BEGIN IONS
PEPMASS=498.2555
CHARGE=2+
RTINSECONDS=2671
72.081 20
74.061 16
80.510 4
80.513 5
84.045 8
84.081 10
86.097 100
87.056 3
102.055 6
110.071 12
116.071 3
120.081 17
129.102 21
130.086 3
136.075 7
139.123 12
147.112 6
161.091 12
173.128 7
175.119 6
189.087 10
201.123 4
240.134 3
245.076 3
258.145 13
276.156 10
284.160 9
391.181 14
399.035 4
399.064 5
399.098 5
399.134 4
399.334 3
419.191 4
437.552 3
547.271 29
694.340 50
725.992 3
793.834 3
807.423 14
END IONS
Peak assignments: y1 +K 147.112; y2 +E 276.156; y3 +D 391.181; y5 +GV 547.271; y6 +F 694.340; y7 +I 807.423; b2 +TS 189.087; y1-H2O 129.102; y1-NH3 130.086; y2-H2O 258.145; b3-H2O 284.160; a1 74.061; a2 161.091; int. SI-CO 173.128; int. SI 201.123; int. DE 245.076; int. FGVD 419.191; V immonium 72.081; E-H2O immonium 84.045; K-NH3 immonium 84.081; L/I immonium 86.097; E immonium 102.055; F immonium 120.081
Top hit: TSIFGVDEK
Confidence: near certain, 99%
Elemental formula: C44H70N10O16 | Calculated monoisotopic mass: 994.4971 Da | Precursor mass error: -0.7 ppm | Intensity explained: 82% | Backbone bonds with an ion: 6 of 8 | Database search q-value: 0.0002 | Stretches of unproven order: T1-S2, G5-V6

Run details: Sample source (organism): Schistosoma mansoni. Sample details: material: esophageal fragment of adult worm; time: adult, 45 days after mouse infection. Peptides were generated by digestion with trypsin. What were the spectra measured on? Q Exactive HF.